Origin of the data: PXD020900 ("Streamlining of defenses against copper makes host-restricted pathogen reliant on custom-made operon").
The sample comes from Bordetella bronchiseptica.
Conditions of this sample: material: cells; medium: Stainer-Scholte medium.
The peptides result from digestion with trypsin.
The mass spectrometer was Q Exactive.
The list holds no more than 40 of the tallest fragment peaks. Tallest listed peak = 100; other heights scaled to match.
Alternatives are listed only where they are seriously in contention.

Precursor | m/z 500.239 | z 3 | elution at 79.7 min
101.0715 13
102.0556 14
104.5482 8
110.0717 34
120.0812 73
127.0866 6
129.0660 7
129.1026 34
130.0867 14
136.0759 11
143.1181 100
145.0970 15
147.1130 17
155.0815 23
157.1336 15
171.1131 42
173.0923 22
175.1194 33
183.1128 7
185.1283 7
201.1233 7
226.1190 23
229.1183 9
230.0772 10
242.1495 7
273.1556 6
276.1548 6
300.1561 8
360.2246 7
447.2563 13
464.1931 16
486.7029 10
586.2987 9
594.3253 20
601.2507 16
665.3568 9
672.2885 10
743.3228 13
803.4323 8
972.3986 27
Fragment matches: {"175.1194": "y1+", "464.1931": "y3+", "601.2507": "y4+", "672.2885": "y5+", "743.3228": "y6+", "972.3986": "y9+", "486.7029": "y9++", "171.1131": "b2+", "242.1495": "b3+", "143.1181": "a2+", "145.0970": "AT-CO internal", "155.0815": "AT-H2O internal", "157.1336": "IA-CO internal", "173.0923": "AT internal", "185.1283": "IA internal", "230.0772": "GGD internal", "110.0717": "immonium H"}
Proposed peptide: GIATALGGDAAHC[+71.0371]DR
Posterior probability: 75%